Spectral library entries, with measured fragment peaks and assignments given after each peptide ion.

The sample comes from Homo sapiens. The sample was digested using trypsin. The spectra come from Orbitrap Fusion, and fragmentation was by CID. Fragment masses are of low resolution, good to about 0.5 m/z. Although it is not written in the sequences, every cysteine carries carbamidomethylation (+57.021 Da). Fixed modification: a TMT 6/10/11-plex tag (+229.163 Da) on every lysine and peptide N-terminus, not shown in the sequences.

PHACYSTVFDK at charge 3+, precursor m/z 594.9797
230.22;1%
288.26;15%
289.22;1%
319.98;2%
334.26;1%
348.29;5% [b4 2+]
376.39;14% [y1]
377.40;1% [y1 isotope]
384.39;4%
403.31;4%
415.88;4%
429.93;14% [b5 2+]
464.37;10% [b2]
473.49;13% [b6 2+]
490.32;2%
491.41;33% [y2]
492.59;5% [y2 isotope]
500.84;2%
501.88;3%
505.89;34%
509.93;3%
514.25;5%
514.98;94% [b7-H2O 2+]
524.09;31% [b7 2+]
528.43;32%
535.44;2%
537.46;2%
541.43;2%
550.49;8%
551.52;5%
555.32;3%
559.47;13%
562.73;1%
563.47;2%
564.45;96% [b8-H2O 2+]
568.69;2%
573.58;45% [b8 2+]
576.95;3%
580.77;2%
583.12;41%
586.08;11%
620.29;2%
621.52;2%
632.93;5%
637.46;6%
638.35;100% [y3]
639.44;18% [y3 isotope]
646.96;26% [b9 2+]
653.36;5%
654.65;1%
695.22;2%
704.60;15% [b10 2+]
728.23;2%
737.37;14% [y4]
738.42;2% [y4 isotope]
768.23;5%
838.45;6% [y5]
858.23;3%
889.48;2%
901.45;16%
925.47;3% [y6]
945.10;2%
1031.31;2%
1046.23;2%
Conf.: firm

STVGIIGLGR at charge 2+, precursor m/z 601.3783
230.11;17%
317.28;8% [b1]
376.27;12%
402.22;6% [y4]
418.26;9% [b2]
473.33;10%
489.28;8% [a3]
498.32;6% [y5-NH3]
500.18;12%
515.29;12% [y5]
516.29;21%
517.36;11%
518.57;10%
527.80;9%
537.14;8%
541.51;7%
544.51;29%
546.22;9% [a4]
548.45;14%
551.31;9%
552.24;7%
555.48;8%
557.21;10%
558.30;7%
563.52;6%
565.53;29%
569.53;40%
573.28;15%
574.39;19% [b4]
575.54;7% [b4 isotope]
578.45;27%
579.92;79%
581.48;14%
583.46;43%
585.14;37%
586.25;34%
587.40;14%
589.35;16%
589.96;12%
590.78;8%
592.45;100% [parent-H2O 2+]
594.18;8%
595.57;12%
628.18;8% [y6]
648.99;11%
657.46;6%
659.34;7% [a5]
685.34;28% [y7]
687.28;33% [b5]
688.35;7% [b5 isotope]
728.20;7%
784.37;14% [y8]
800.41;25% [b6]
857.33;21% [b7]
885.57;22% [y9]
956.32;11%
970.26;8%
972.39;17%
1027.21;10%
1043.23;30%
1044.27;22%
1045.32;16%
1046.20;16%
1047.52;27%
Conf.: firm

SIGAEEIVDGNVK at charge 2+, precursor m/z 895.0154
317.25;8% [b1]
376.28;18% [y1]
418.28;8%
430.29;11% [b2]
459.39;6% [a3]
475.36;7% [y2]
487.32;10% [b3 or y7 2+]
558.32;8% [b4]
572.23;7% [y3-NH3]
646.43;100% [y4]
647.43;42% [y4 isotope]
687.34;16% [b5]
688.38;10%
719.38;6%
729.30;6%
761.34;23% [y5]
762.40;12% [y5 isotope]
816.30;36% [b6]
817.43;27%
831.27;7%
840.66;7%
842.66;7%
847.04;7%
860.34;23% [y6]
861.39;15% [y6 isotope]
863.19;8%
863.99;7%
865.20;6%
873.12;7%
873.90;10%
875.74;7%
877.45;19%
880.48;8%
886.47;52%
929.31;17% [b7]
930.34;17%
973.30;14% [y7]
974.34;14%
1028.31;10% [b8]
1029.35;14%
1060.19;6%
1061.20;10%
1071.26;10%
1102.30;10% [y8]
1103.39;14%
1143.31;46% [b9]
1144.51;96%
1217.33;8%
1218.57;17%
1231.38;6% [y9]
1232.36;9%
1303.45;6%
1315.46;11%
1359.58;7% [y11]
1360.57;26%
1372.61;11%
1414.72;15%
1418.76;6%
1473.82;11%
1560.86;14%
1613.88;6%
1630.95;7%
1631.94;50%
1633.00;13%
Conf.: good